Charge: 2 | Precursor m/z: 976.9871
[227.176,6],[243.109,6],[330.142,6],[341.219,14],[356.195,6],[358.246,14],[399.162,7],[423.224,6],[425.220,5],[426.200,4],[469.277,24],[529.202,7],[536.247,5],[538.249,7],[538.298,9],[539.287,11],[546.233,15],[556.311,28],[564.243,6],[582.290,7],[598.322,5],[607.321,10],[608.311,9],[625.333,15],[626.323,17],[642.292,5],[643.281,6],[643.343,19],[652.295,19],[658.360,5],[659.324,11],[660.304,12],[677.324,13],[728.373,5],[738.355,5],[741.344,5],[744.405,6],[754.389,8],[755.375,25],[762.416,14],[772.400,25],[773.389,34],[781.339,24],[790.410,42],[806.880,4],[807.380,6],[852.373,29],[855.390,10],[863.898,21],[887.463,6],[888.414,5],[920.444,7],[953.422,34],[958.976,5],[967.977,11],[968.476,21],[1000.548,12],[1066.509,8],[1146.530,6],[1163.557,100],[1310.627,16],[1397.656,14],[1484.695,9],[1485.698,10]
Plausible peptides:
  ILNQSSFPITAENDFEK (high)
Mods: none
Calculated mass: 1951.9527 Da
Share of listed intensity explained: 77%
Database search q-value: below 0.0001
Order not fixed by the main ion series: F15-K17
Interpreted peaks:
m/z 423.224: y3
m/z 538.249: y4
m/z 652.295: y5
m/z 781.339: y6
m/z 852.373: y7
m/z 953.422: y8
m/z 1066.509: y9
m/z 1163.557: y10
m/z 582.290: y10^2
m/z 1310.627: y11
m/z 1397.656: y12
m/z 1484.695: y13
m/z 806.880: y14^2
m/z 863.898: y15^2
m/z 920.444: y16^2
m/z 227.176: b2
m/z 341.219: b3
m/z 469.277: b4
m/z 556.311: b5
m/z 643.343: b6
m/z 790.410: b7
m/z 887.463: b8
m/z 1000.548: b9
m/z 1146.530: y10-NH3
m/z 855.390: y15-NH3^2
m/z 538.298: b5-H2O
m/z 539.287: b5-NH3
m/z 625.333: b6-H2O
m/z 626.323: b6-NH3
m/z 772.400: b7-H2O
m/z 773.389: b7-NH3
m/z 762.416: a7
m/z 967.977: parent-H2O^2
m/z 968.476: parent-NH3^2
m/z 243.109: int(NQ)
m/z 330.142: int(NQS)
m/z 356.195: int(LNQ)
m/z 807.380: y14^2 iso1
m/z 1485.698: y13 iso1

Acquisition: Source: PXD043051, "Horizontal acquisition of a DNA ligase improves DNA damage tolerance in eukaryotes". The sample was prepared from Adineta vaga. The protease here was trypsin. Spectrometer: timsTOF Pro.